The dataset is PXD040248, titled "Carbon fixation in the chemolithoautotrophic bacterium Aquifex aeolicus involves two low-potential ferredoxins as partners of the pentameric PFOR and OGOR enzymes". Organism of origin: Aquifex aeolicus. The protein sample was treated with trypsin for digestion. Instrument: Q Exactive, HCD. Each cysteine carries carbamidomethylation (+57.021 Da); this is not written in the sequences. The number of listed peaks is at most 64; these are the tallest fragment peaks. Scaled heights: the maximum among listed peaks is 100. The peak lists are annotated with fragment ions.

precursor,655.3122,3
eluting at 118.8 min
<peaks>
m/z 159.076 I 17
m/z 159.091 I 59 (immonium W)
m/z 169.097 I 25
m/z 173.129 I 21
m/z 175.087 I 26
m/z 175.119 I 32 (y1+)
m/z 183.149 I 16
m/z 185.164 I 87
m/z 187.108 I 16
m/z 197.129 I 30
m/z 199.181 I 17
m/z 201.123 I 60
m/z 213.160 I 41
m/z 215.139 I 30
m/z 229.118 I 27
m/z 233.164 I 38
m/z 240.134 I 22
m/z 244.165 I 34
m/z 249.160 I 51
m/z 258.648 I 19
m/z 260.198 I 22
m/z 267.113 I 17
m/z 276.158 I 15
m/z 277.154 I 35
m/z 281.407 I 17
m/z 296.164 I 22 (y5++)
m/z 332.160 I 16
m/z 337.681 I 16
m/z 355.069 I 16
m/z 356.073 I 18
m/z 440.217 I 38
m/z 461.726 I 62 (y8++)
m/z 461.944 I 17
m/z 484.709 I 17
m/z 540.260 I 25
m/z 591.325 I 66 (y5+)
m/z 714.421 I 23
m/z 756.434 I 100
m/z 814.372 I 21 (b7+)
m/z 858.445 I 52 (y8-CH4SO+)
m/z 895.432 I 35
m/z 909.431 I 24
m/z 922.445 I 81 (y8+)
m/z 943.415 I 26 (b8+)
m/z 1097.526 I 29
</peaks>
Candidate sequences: {"WGENVVEEVPSM[+15.9949]PGVYR": "good"}
Modified residues: oxidation on M12
Theoretical neutral mass: 1962.9146 Da
Precursor error: +0.1 ppm
Explained intensity: 28%
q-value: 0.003
Source protein: Delta-aminolevulinic acid dehydratase (hemB, O67876)
Protein positions: 42-58
Protein's organism: Aquifex aeolicus
Order not fixed by the main ion series: W1-E7, P10-M12, P13-Y16